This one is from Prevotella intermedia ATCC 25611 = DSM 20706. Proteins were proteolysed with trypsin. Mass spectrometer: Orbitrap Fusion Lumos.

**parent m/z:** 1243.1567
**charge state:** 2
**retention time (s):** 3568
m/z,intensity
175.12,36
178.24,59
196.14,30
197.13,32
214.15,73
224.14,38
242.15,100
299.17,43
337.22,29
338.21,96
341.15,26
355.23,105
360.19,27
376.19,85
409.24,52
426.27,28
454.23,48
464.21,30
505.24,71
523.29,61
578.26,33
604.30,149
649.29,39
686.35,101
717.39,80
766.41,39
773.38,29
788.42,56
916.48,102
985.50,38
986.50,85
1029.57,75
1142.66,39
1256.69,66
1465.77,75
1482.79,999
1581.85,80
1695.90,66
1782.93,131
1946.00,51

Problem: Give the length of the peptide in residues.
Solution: 22 residues in total.

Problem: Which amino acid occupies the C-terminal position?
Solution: R (arginine).

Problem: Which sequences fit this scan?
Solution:
  QLLANYSNVPENLIQAIVESNR [0.99]

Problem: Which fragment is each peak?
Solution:
| m/z | ion |
|---|---|
| 1482.79 | y13 |
| 604.30 | y5 |
| 1782.93 | y16 |
| 355.23 | b3 |
| 916.48 | y8 |
| 686.35 | b6-NH3 |
| 242.15 | b2 |
| 338.21 | b3-NH3 |
| 986.50 | b9-NH3 |
| 376.19 | y3 |
| 1581.85 | y14 |
| 717.39 | y6 |
| 1465.77 | y13-NH3 |
| 1029.57 | y9 |
| 214.15 | a2 |
| 505.24 | y4 |
| 1256.69 | y11 |
| 1695.90 | y15 |
| 523.29 | b5-NH3 |
| 788.42 | y7 |
| 409.24 | b4-NH3 |
| 1946.00 | y17 |
| 454.23 | int. PENL |
| 299.17 | int. LAN |
| 1142.66 | y10 |
| 224.14 | b2-H2O |
| 985.50 | b9-H2O |
| 175.12 | y1 |
| 197.13 | int. VP |
| 464.21 | int. YSNV |
| 773.38 | b7-NH3 |
| 337.22 | b3-H2O |
| 426.27 | b4 |
| 341.15 | int. PEN |

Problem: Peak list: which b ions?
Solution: b2, b3 and b4.

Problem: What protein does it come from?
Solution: UDP-glucose 6-dehydrogenase (CTI18_09370, A0A2G8IDA7), residues 270 to 291; it is shared, with other genes numbering 11.

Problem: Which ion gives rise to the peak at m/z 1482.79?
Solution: The peak at m/z 1482.79 is assigned to y13, which represents the last 13 residues (PENLIQAIVESNR), charge 1+.

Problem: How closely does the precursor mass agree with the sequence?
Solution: The error is +0.6 ppm, given a calculated m/z of 1243.1559.